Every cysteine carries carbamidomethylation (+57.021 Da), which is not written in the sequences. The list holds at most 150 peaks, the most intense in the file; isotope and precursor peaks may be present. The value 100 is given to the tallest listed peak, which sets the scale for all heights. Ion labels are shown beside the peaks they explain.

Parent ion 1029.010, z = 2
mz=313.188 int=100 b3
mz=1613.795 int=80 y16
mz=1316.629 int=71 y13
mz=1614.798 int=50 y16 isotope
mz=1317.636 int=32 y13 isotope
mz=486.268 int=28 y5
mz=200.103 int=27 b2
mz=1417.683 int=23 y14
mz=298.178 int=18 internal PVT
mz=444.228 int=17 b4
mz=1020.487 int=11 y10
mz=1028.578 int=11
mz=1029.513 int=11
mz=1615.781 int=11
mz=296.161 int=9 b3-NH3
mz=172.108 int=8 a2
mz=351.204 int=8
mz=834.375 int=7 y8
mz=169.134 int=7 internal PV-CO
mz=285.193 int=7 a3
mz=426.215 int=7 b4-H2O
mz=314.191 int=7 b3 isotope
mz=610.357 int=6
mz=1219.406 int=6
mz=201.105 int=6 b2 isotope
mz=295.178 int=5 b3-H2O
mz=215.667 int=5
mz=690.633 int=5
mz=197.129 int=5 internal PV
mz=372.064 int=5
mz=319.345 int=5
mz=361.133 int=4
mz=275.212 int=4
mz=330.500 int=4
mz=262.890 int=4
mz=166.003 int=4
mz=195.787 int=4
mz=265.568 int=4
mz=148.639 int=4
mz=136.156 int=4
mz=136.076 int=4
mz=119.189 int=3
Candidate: QALMPVTPQASVCTSPGQGK (prob. 90%)
Mods: only the fixed ones
Explained intensity: 82%
Bonds covered: 8 of 19
Protein: Serine/threonine-protein kinase D3 (PRKD3, O94806)
Protein positions: 529-548
Measured neutral mass: 2056.005 Da
Order not shown by the fragments: Q1-A2, P5-V6, P8-A10, S11-V12, C13-S15, P16-K20

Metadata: The sample comes from Homo sapiens. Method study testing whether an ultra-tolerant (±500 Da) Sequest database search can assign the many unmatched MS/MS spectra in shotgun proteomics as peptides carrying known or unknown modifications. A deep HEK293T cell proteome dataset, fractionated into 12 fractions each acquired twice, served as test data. Experimental condition: strain: HEK293T; material: cells; method: Q Exactive, data-dependent MS/MS. Cleavage enzyme: trypsin. Ions fragmented via HCD.